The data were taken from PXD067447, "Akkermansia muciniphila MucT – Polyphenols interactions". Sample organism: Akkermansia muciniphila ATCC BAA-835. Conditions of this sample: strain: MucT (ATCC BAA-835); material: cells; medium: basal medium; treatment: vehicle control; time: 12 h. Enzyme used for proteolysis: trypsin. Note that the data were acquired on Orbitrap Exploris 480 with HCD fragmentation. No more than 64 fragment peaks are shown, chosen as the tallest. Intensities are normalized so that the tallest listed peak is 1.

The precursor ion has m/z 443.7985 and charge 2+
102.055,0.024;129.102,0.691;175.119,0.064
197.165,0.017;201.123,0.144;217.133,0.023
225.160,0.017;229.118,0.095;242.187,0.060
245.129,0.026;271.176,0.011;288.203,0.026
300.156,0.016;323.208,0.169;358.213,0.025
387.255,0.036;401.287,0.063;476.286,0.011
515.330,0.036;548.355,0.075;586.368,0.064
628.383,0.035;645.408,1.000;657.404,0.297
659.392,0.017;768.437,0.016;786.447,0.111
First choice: LKPFLLR
Estimated probability: 0.99
Competing matches: nothing close
PTMs: none
Formula: C44H75N11O8
Share of listed intensity explained: 51%
Taxon: Akkermansia muciniphila
Neutral mass: 885.582 Da
Residues the ladder does not order: none
Fragment annotation:
y1	175.119
int. PF-CO	217.133
b2-NH3	225.160
b2	242.187
int. PF	245.129
y2-NH3	271.176
y2	288.203
y5 2+	323.208
int. PFL	358.213
y6 2+	387.255
y3	401.287
y4	548.355
y5-NH3	628.383
y5	645.408